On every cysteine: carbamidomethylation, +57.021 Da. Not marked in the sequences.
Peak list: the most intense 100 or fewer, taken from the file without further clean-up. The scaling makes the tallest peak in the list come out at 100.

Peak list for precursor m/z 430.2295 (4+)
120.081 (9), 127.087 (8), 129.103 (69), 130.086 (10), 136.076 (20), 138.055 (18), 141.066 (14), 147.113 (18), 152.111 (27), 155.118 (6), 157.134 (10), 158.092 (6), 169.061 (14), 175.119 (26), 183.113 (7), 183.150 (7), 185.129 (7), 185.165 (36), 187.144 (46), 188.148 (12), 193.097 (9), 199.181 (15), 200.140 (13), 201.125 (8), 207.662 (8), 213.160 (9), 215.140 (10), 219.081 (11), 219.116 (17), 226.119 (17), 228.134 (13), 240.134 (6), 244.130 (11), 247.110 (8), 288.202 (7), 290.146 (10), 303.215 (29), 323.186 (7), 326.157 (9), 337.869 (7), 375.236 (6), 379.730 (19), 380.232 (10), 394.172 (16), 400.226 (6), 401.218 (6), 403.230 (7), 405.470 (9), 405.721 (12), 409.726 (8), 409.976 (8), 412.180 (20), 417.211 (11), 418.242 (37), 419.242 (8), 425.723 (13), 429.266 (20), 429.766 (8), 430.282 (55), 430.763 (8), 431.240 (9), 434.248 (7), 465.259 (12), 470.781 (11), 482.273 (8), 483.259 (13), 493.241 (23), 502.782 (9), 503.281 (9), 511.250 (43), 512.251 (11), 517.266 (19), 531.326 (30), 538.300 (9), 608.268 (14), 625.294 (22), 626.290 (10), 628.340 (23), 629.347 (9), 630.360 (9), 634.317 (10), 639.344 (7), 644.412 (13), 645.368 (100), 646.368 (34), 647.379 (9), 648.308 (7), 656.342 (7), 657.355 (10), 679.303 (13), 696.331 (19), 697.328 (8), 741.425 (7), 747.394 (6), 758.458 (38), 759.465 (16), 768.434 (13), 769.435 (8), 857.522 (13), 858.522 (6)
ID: EGDKVNAM(ox)VINIDRK 0.99
Modified residues: oxidation on M8
Precursor error: +3.5 ppm
Cleavages seen: 9 of 14
Observed mass: 1716.889 Da
Residues the ladder does not order: E1-N6
Annotation: y1 (147.113), y2 (303.215), y2++ (152.111), y3 (418.242), y4 (531.326), y5 (645.368), y5++ (323.186), y6 (758.458), y6++ (379.730), y7 (857.522), y8++ (502.782), y9++ (538.300), y1-H2O (129.103), y1-NH3 (130.086), y3-H2O (400.226), y3-NH3 (401.218), y5-NH3 (628.340), y6-NH3 (741.425), y8-CH4SO++ (470.781), b2-H2O (169.061), b4-H2O (412.180), b5-H2O (511.250), b6-H2O (625.294), b7-H2O (696.331), precursor-H2O++++ (425.723), y6++ isotope (380.232), y3 isotope (419.242), y8++ isotope (503.281), b5-H2O isotope (512.251), y5-NH3 isotope (629.347), y5 isotope (646.368), b7-H2O isotope (697.328), y6 isotope (759.465), y7 isotope (858.522)

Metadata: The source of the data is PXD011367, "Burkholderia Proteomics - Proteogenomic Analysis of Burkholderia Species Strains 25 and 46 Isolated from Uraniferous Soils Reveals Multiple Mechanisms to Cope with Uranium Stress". Organism of origin: Burkholderia sp. H5.7(2011). The sample: strain: SRS-46; genome: SAMN08567954; material: cells; treatment: untreated (no uranium); dose: 0 µM uranium; time: 1 day; medium: 4 M medium with 0.04% yeast extract. Protein cleavage by trypsin. Measured on Q Exactive.